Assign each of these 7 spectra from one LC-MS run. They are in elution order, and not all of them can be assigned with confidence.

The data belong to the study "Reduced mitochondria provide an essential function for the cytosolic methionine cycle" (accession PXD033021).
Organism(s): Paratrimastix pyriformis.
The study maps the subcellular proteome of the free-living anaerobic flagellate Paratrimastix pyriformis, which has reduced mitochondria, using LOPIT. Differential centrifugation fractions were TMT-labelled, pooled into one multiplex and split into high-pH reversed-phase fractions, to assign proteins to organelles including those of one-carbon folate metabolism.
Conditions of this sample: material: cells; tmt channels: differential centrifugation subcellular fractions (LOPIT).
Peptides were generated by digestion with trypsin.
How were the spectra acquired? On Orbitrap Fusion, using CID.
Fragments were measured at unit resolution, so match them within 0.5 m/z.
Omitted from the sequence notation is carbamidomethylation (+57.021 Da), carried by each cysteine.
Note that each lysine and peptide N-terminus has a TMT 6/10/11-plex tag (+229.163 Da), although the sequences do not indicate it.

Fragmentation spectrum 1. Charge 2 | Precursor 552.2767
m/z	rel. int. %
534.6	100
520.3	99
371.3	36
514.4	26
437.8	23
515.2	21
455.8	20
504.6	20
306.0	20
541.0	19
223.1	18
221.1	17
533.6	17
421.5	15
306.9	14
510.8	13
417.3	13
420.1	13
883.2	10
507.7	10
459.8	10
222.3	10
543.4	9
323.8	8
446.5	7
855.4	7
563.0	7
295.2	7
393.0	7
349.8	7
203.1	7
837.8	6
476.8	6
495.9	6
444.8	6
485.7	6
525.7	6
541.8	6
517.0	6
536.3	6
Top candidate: not identified

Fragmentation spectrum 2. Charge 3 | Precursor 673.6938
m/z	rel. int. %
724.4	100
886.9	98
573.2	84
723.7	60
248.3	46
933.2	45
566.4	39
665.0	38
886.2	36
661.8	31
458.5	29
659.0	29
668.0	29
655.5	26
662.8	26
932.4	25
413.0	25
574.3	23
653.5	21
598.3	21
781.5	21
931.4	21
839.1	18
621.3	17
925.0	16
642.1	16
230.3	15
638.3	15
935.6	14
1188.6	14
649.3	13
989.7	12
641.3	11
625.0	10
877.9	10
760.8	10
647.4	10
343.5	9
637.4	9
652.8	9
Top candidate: unknown

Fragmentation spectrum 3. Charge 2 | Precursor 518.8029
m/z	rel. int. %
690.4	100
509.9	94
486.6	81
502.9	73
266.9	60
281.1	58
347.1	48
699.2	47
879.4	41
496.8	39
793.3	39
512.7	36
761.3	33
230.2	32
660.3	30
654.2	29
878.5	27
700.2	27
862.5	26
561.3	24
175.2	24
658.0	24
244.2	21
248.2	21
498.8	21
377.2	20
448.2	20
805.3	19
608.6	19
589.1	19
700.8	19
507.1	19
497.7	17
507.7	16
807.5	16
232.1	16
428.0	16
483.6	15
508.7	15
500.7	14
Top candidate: FALEATR, probability 85%
Backbone bonds with an ion: 6 of 6
Fragment ions: y1 175.2; y3 347.1; b1 377.2; b2 448.2; parent-H2O^2 509.9; b3 561.3; y6 660.3; b4 690.4; b5 761.3; b6 862.5

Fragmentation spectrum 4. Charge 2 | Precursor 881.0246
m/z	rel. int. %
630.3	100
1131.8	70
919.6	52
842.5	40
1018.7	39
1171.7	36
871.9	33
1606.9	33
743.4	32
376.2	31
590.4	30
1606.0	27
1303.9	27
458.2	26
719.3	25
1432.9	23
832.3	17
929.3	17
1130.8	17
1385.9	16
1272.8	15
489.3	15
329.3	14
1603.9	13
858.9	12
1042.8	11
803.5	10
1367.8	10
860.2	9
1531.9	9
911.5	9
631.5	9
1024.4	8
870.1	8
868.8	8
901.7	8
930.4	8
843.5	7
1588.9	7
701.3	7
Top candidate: none found

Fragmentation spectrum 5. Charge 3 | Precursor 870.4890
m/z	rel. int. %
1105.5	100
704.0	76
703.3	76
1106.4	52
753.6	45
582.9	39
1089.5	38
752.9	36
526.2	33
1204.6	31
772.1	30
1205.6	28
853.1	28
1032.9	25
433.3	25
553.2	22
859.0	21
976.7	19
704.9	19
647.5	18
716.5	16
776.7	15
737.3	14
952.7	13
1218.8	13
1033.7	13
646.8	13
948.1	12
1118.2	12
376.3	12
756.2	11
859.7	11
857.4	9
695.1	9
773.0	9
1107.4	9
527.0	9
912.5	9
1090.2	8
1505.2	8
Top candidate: AAILGTPVVLQIVPFDQDDNVR, probability 60%
Fragment ions: y9^2 553.2; b10^2 582.9; b11^2 646.8; b12^2 703.3; b13^2 752.9; b8 952.7; y9 1105.5; y9+i 1106.4; y10 1204.6; y10+i 1205.6; b13 1505.2

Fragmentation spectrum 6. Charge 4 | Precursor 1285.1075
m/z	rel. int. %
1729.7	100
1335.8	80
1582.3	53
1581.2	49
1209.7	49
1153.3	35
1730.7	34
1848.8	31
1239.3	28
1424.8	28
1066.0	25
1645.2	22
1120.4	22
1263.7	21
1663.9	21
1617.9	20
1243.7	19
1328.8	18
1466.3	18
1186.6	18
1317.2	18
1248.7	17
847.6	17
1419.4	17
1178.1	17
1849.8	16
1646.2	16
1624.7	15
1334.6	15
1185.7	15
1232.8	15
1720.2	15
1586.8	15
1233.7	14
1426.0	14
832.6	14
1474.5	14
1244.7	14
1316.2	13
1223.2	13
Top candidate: no peptide assigned

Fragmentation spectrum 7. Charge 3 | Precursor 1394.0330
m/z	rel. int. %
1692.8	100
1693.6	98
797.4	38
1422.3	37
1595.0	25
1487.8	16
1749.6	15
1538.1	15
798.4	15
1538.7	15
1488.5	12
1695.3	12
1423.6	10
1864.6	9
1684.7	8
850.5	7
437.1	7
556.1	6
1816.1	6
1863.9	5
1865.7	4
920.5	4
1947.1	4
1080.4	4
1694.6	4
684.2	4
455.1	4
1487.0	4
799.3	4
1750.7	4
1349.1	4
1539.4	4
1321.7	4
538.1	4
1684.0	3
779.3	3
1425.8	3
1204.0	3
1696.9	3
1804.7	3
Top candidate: unassigned